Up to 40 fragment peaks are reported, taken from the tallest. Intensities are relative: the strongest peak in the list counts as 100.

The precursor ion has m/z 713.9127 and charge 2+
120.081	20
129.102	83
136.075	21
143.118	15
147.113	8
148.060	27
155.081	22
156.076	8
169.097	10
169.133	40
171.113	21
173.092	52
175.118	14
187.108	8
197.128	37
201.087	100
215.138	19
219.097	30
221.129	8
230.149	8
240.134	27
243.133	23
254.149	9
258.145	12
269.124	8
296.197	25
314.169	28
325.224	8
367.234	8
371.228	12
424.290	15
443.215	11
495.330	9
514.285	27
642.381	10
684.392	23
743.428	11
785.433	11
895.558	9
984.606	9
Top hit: AELEKLTKPVVAE 99%
PTMs: none; Error: +2.1 ppm; Share of listed intensity explained: 48%; Bonds covered: 8 of 12; Neutral mass: 1425.811 Da; Order not shown by the fragments: A1-E2, K5-L6, P9-V11
Assignments: 201.087 -> b2, 173.092 -> a2, 219.097 -> y2, 314.169 -> b3, 148.060 -> y1, 514.285 -> y5, 296.197 -> int PVV, 684.392 -> b6, 424.290 -> int KPVV, 371.228 -> int LEK, 743.428 -> y7, 785.433 -> b7, 443.215 -> b4, 642.381 -> y6, 984.606 -> y9, 367.234 -> int PVVA, 325.224 -> int KPV

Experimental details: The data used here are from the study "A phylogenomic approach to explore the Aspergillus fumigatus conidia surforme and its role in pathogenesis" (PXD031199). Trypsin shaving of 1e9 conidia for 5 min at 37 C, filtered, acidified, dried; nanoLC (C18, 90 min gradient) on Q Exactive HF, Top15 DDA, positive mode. Recorded for this sample: material: conidial surface peptides (trypsin shaving); medium: potato dextrose agar. The proteins had been digested by trypsin. MS used: Q Exactive HF.